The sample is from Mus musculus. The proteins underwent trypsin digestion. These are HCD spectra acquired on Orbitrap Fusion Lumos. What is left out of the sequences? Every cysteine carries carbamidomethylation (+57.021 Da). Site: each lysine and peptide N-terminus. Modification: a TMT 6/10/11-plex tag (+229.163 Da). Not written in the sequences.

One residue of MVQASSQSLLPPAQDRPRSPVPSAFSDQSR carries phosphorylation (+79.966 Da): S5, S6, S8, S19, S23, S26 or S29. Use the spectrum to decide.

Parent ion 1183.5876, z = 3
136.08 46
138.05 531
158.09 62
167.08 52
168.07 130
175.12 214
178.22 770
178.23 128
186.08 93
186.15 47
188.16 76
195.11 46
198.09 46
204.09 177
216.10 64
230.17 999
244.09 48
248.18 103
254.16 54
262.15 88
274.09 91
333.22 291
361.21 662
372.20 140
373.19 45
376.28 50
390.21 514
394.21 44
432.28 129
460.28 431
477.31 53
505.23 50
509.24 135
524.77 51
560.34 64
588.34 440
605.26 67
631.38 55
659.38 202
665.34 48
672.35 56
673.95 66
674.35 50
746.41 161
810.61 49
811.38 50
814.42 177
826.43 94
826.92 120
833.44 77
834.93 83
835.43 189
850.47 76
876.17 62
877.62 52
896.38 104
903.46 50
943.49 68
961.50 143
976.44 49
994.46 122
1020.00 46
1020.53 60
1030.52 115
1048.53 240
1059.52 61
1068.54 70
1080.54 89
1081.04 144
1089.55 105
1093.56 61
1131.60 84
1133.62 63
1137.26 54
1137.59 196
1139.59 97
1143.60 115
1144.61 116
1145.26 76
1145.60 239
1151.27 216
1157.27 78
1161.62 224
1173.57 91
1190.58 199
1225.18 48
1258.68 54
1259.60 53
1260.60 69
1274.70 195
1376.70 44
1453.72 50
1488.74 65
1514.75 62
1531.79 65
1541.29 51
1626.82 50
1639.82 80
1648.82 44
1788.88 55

MVQASSQSLLPPAQDRPRS[Phospho]PVPSAFSDQSR, modified at S19. For y9 at 994.46 and y11 at 1190.58, S19 gives a match and placement on S23 gives none. The fragment evidence, y9 at 994.46 and y11 at 1190.58, agrees with S19 but not with S26. Modification at S19 explains y3 at 390.21, y9 at 994.46 and y11 at 1190.58; modification at S29 does not.

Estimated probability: 99%
Peak assignments:
* 158.09 = y1-NH3
* 175.12 = y1
* 195.11 = PP internal
* 198.09 = SQ-H2O internal
* 216.10 = SQ internal
* 230.17 = cleaved tag
* 244.09 = QD internal
* 254.16 = RP internal
* 262.15 = y2
* 333.22 = a1
* 361.21 = b1
* 372.20 = y3-H2O
* 373.19 = y3-NH3
* 390.21 = y3
* 394.21 = PPAQ internal
* 432.28 = a2
* 460.28 = b2
* 505.23 = y4
* 509.24 = PPAQD internal
* 560.34 = a3
* 588.34 = b3
* 605.26 = PSAFSD internal
* 631.38 = a4
* 659.38 = b4
* 665.34 = PPAQDR internal
* 746.41 = b5
* 833.44 = b6
* 834.93 = y15-H3PO4^2
* 943.49 = b7-H2O
* 961.50 = b7
* 976.44 = y9-H2O
* 994.46 = y9
* 1030.52 = b8-H2O
* 1048.53 = b8
* 1133.62 = a9
* 1143.60 = b9-H2O
* 1144.61 = b9-H2O isotope
* 1145.60 = y21-H3PO4^2
* 1161.62 = b9
* 1190.58 = y11
* 1259.60 = y12-H3PO4
* 1260.60 = y12-H3PO4 isotope
* 1274.70 = b10